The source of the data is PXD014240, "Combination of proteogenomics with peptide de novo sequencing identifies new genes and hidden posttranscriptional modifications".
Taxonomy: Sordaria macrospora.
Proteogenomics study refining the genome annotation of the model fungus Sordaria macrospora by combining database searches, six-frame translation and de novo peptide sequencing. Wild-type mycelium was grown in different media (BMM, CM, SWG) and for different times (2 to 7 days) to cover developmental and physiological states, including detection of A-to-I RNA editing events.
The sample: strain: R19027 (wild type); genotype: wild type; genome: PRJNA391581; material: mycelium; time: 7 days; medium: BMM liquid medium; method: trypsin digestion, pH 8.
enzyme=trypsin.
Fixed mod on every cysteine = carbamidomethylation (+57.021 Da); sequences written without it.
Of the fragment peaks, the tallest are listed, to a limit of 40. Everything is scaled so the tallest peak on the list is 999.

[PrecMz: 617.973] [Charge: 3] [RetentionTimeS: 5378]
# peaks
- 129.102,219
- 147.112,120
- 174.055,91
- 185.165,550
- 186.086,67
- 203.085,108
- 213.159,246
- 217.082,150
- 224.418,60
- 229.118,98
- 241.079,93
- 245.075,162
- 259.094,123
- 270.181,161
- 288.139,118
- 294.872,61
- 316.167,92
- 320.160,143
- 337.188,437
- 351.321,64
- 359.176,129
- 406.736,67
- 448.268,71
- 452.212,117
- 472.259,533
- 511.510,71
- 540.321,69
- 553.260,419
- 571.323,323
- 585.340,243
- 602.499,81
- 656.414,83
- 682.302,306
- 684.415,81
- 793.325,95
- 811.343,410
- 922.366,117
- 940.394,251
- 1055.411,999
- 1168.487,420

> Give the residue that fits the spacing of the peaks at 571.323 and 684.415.
The gap amounts to 113.092; the matching residue is leucine or isoleucine (L/I) at residue mass 113.084.

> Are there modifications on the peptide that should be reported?
Yes, it has oxidation to kynurenine on W15.

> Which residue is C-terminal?
The residue is lysine (K).

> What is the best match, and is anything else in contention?
VLGVMALLDEEETDW(kyn)K [probable]

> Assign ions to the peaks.
129.102 y1-H2O+, 147.112 y1+, 185.165 a2+, 203.085 MA internal, 213.159 b2+, 217.082 TD internal, 229.118 LD internal, 241.079 EE-H2O internal, 245.075 DE internal, 259.094 EE internal, 270.181 b3+, 288.139 GVM internal, 316.167 MAL internal, 320.160 y2-NH3+, 337.188 y2+, 359.176 GVMA internal, 452.212 y3+, 553.260 y4+, 571.323 b6+, 656.414 a7+, 682.302 y5+, 684.415 b7+, 793.325 y6-H2O+, 811.343 y6+, 922.366 y7-H2O+, 940.394 y7+, 1055.411 y8+, 1168.487 y9+

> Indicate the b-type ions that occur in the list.
b2, b3, b6 and b7.

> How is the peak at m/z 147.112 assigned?
m/z 147.112, ion y1+, the last residue (K), charge 1+.

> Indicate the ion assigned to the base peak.
The annotation at m/z 1055.411 is y8+, which stands for the last 8 residues (DEEETDWK), charge 1+.